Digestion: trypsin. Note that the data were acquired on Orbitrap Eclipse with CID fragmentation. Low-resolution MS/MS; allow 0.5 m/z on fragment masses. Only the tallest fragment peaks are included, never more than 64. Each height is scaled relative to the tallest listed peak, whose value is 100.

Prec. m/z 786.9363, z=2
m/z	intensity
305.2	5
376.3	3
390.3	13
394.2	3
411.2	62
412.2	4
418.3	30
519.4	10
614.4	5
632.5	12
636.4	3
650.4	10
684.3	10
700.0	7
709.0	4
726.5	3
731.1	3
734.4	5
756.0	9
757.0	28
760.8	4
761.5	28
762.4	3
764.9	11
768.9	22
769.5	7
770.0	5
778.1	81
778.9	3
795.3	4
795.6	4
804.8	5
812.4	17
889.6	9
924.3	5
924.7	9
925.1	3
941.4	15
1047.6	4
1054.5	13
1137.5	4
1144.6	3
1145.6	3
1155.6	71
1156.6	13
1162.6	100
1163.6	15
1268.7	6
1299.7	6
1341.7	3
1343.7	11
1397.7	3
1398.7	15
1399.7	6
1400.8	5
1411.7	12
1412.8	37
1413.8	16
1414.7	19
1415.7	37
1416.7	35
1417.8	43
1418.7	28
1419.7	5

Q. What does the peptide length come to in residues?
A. Its length is 11 residues.

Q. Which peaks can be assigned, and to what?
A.
411.2: y(3)
684.3: y(6)
812.4: y(7)
941.4: y(8)
1054.5: y(9)
1155.6: y(10)
418.3: b(1)
519.4: b(2)
632.5: b(3)
761.5: b(4)
889.6: b(5)
1047.6: b(7)
1162.6: b(8)
1299.7: b(9)
650.4: b(9)++
1398.7: b(10)
394.2: y(3)-NH3
305.2: y(5)-H2O++
795.3: y(7)-NH3
924.3: y(8)-NH3
1137.5: y(10)-H2O
614.4: b(3)-H2O
1144.6: b(8)-H2O
1145.6: b(8)-NH3
390.3: a(1)
778.1: precursor-H2O++
412.2: y(3) M+1
762.4: b(4) M+1
1156.6: y(10) M+1
1163.6: b(8) M+1
1399.7: b(10) M+1

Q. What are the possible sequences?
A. (tmtpro)-ITIEQGTDHVR
Assignment confidence: very strong

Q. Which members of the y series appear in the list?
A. y3, y6, y7, y8, y9 and y10.